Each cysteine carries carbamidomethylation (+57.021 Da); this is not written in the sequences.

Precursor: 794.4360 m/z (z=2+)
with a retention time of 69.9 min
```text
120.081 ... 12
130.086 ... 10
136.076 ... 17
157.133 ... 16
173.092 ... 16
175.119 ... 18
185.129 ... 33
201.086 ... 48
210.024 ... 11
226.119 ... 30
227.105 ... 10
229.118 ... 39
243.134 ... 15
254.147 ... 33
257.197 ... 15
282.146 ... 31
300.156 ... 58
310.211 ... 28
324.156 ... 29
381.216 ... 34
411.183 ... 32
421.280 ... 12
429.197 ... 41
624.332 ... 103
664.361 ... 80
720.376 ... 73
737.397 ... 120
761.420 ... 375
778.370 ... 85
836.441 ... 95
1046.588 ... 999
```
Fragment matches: 130.086 (y1-NH3) | 136.076 (immonium Y) | 173.092 (a2) | 201.086 (b2) | 229.118 (int. VE) | 243.134 (int. EL) | 282.146 (b3-H2O) | 300.156 (b3) | 310.211 (int. PLV) | 411.183 (b4-H2O) | 429.197 (b4) | 624.332 (int. PLVQAD) | 836.441 (y7) | 1046.588 (y9)
First choice: EAVELPLVQADLYK
Match confidence: strong
Other contenders: n/a
Mods: none | Chemical formula: C73H118N16O23 | Monoisotopic mass: 1586.8556 Da | Mass error: +1.2 ppm | Intensity explained: 61% | Bond coverage: 5 of 13 | Source protein: 26S proteasome regulatory subunit 6B homolog (CHLRE_09g402450v5, A0A2K3DCQ1) | Position in protein: 175-188 | Organism: Chlamydomonas reinhardtii

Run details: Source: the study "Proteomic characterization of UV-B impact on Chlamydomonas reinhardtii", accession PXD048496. Biological source: Chlamydomonas reinhardtii. Sample details: material: cells, membrane-enriched pellet; treatment: control (UV-B blocked); time: 16 h; medium: High Salt Medium. Digest: trypsin. The peptides were measured on Q Exactive HF.